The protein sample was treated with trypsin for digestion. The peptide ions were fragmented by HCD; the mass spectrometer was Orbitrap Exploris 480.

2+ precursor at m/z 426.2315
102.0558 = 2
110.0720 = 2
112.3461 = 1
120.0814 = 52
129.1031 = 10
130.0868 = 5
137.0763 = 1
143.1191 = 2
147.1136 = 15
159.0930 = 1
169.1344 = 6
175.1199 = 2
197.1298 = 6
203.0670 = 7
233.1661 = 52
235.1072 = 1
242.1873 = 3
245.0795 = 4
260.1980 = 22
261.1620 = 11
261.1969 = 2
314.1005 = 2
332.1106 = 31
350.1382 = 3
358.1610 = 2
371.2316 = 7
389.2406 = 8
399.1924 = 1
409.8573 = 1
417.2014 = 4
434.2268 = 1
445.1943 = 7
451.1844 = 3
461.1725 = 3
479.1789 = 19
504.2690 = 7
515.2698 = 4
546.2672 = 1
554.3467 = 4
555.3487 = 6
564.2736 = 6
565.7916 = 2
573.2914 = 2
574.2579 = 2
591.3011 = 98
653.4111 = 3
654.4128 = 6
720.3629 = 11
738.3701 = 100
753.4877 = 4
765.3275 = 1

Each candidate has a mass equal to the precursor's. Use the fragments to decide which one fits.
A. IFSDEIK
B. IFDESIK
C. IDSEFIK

A, peptide IFSDEIK. How many b and y ions does each candidate match? 7 for A, 5 for B and 4 for C.

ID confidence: confident, 99%
Labelled peaks: 102.06: Imm-E; 120.08: Imm-F; 129.10: y1-H2O; 130.09: y1-NH3; 147.11: y1; 203.07: int(SD); 233.17: a2; 235.11: int(FS); 242.19: y2-H2O; 245.08: int(DE); 260.20: y2; 261.16: b2; 314.10: int(SDE-H2O); 332.11: int(SDE); 350.14: int(FSD); 358.16: int(DEI); 371.23: y3-H2O; 389.24: y3; 445.19: int(SDEI); 479.18: int(FSDE); 504.27: y4; 573.29: y5-H2O; 574.26: b5-H2O; 591.30: y5; 720.36: y6-H2O; 738.37: y6